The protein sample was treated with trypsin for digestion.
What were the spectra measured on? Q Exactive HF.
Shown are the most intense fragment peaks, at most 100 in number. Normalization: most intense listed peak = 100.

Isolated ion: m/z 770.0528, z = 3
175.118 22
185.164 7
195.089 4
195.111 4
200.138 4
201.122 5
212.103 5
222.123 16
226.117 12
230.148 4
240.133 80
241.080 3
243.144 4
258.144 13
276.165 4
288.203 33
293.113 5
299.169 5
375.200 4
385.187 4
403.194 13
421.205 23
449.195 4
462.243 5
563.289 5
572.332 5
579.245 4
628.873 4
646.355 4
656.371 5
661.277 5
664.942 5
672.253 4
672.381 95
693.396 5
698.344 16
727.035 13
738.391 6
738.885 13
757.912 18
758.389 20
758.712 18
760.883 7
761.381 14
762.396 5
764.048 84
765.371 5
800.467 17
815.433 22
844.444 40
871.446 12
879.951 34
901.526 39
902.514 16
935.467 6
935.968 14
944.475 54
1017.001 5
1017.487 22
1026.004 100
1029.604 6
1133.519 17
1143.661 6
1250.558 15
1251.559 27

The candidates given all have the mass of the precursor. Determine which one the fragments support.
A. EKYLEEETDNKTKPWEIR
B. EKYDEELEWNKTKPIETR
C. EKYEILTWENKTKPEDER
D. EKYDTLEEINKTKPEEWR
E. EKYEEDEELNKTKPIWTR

Pick E, EKYEEDEELNKTKPIWTR.

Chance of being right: 0.99
Annotated peaks: y16++ (1026.004), y5 (672.381), precursor-H2O+++ (764.048), b2-H2O (240.133), y15++ (944.475), y7 (901.526), y14++ (879.951), b3 (421.205), y1 (175.118), y16-NH3++ (1017.487), y13++ (815.433), y12++ (757.912), y6 (800.467), y15-NH3++ (935.968), b2 (258.144), b3-H2O (403.194), y17+++ (727.035), y14-NH3++ (871.446), y9 (1143.661), y8 (1029.604), y15-H2O++ (935.467), b5-H2O (661.277), y9++ (572.332), internal YE (293.113), b16++ (1017.001), y11++ (693.396), y3 (462.243), internal NK (243.144), y10++ (628.873), a2 (230.148), y2 (276.165)